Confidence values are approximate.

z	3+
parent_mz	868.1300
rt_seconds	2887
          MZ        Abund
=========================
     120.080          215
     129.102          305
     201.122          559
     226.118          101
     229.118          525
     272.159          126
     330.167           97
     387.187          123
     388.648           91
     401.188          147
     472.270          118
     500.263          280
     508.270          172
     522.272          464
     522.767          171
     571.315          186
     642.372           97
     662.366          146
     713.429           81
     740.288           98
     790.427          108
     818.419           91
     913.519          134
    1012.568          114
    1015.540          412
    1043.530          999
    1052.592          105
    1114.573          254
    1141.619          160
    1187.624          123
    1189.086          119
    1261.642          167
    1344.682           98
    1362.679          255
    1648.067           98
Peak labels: 1043.530 y9, 201.122 a2, 229.118 b2, 522.272 y9^2+, 129.102 y1-H2O, 500.263 b5, 1362.679 y12, 1114.573 y10, 120.080 immonium F, 571.315 b11^2+, 1261.642 y11, 1141.619 b11, 662.366 b13-H2O^2+, 272.159 TGI internal, 387.187 b4, 1187.624 y22^2+, 226.118 PQ internal, 1344.682 y12-H2O, 330.167 b3, 818.419 y7
Proposed peptides:
#1 VETGIIKP[Oxidation]GMVVTFAPQNVT[Formyl]TEVK, 10%
#2 VETGIIKPGM[Oxidation]VVTFAPQNVTT[Formyl]EVK, 10%
#3 VETGIIKPGM[Oxidation]VVTFAPQNVT[Formyl]TEVK, 10%
These differ only in where the modification sits.

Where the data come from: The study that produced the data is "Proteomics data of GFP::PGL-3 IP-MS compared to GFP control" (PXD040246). The sample originates from Caenorhabditis elegans. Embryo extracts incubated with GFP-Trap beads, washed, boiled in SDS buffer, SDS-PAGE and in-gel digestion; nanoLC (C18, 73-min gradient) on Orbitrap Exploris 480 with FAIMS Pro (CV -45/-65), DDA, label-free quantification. The sample: material: embryos; treatment: heat stress (26 °C); extract: GFP-Trap immunoprecipitation. The proteins had been digested by trypsin. The mass spectrometer used was Orbitrap Exploris 480, with HCD as the fragmentation method.